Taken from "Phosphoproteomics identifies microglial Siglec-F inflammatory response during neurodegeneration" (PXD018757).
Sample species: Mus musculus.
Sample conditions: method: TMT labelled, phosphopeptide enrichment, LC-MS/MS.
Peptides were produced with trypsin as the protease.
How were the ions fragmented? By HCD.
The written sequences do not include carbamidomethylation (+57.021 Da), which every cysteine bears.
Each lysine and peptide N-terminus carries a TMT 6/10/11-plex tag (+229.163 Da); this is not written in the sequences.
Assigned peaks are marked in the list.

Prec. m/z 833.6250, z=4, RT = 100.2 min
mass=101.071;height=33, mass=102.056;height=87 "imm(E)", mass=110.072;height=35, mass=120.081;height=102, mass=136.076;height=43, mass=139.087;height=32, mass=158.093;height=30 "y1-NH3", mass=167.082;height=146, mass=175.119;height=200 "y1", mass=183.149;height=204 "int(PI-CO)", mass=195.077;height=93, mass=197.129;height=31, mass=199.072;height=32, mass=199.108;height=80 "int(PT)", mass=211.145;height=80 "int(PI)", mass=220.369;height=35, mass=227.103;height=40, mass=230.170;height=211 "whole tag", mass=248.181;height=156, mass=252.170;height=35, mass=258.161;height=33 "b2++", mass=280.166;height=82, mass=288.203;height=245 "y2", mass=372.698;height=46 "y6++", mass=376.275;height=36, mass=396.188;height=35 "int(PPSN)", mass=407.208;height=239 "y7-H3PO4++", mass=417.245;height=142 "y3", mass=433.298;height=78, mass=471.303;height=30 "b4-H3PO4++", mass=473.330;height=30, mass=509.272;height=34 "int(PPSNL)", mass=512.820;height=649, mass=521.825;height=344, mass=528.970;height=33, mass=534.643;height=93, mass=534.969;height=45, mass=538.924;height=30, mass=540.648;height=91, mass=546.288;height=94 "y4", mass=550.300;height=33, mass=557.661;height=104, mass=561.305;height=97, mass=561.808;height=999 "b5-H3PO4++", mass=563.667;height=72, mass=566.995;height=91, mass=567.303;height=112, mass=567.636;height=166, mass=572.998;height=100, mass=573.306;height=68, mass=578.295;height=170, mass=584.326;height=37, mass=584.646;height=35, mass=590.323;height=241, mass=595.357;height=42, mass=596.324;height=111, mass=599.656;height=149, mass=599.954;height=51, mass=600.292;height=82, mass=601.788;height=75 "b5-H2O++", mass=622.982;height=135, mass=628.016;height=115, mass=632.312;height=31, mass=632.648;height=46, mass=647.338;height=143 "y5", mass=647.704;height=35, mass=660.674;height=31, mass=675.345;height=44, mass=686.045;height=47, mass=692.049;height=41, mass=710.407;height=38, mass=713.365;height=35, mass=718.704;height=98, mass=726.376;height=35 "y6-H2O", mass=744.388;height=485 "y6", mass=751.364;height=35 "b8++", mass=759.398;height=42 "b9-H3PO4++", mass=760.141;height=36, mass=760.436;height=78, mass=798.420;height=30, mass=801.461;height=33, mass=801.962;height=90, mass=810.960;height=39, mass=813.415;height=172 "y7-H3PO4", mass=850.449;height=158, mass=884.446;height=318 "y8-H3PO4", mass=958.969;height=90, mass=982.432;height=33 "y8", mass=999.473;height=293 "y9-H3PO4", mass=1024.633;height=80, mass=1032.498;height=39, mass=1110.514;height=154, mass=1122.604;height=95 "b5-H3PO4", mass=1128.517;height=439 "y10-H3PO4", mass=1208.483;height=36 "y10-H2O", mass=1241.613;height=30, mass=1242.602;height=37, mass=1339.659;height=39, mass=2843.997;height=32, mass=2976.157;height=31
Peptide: ERS(ph)KT(ph)PPSNLS(ph)PIEDAS(ph)PTEELR (0.90)
PTMs: phosphorylation on S3, phosphorylation on T5, phosphorylation on S11 and phosphorylation on S17 | Formula: C123[13C]8H221N33[15N]2O57P4 | Theoretical neutral mass: 3330.4630 Da | Intensity explained: 46% | Cleavages seen: 9 of 22 | Source protein: Protein bassoon (Bsn, O88737) | Residues: 1098-1120 | Measured neutral mass: 3330.471 Da